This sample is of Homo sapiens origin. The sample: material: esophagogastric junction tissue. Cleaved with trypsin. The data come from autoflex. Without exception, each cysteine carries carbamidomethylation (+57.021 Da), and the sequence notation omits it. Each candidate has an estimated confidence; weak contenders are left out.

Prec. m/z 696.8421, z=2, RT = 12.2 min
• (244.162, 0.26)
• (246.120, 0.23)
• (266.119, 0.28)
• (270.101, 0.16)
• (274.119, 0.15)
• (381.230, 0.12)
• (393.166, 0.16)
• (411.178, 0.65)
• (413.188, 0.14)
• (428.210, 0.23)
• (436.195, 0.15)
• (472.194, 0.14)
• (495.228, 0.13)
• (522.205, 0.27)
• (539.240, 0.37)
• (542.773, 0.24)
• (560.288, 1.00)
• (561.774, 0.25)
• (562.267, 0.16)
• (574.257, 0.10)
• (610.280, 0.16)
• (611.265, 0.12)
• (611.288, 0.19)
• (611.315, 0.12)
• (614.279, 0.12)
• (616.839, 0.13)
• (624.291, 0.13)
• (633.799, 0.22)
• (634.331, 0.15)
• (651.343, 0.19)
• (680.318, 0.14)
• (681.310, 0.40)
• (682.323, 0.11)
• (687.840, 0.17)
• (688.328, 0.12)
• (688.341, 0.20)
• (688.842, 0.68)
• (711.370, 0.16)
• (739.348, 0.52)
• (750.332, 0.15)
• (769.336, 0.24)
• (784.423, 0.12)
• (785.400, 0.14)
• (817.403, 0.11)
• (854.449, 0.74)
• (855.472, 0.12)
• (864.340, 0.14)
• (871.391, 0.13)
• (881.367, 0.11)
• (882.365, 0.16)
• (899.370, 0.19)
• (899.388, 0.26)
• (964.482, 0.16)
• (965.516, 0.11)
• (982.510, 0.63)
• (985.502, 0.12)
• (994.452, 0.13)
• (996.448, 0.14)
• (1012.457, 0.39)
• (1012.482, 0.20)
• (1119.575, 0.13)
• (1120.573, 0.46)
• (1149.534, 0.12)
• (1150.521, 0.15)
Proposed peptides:
#1 CLHQAASMIHPK	99%
PTMs: only the fixed ones
Elemental formula: C59H97N19O16S2
Calculated mass: 1391.6802 Da
Bonds covered: 9 of 11
From protein: CCR4-NOT transcription complex subunit 10 (CNOT10, Q9H9A5)
Observed mass: 1391.670 Da
Fragment ions:
  244.162 y2
  274.119 b2
  381.230 y3
  393.166 b3-H2O
  411.178 b3
  522.205 b4-NH3
  539.240 b4
  560.288 y10(2+)
  610.280 b5
  616.839 y11(2+)
  681.310 b6
  687.840 precursor-H2O(2+)
  688.328 precursor-NH3(2+)
  688.341 precursor-H2O(2+)+i
  750.332 b7-H2O
  854.449 y8
  871.391 a8
  881.367 b8-H2O
  882.365 b8-NH3
  899.388 b8
  982.510 y9
  994.452 b9-H2O
  1012.482 b9
  1119.575 y10
  1149.534 b10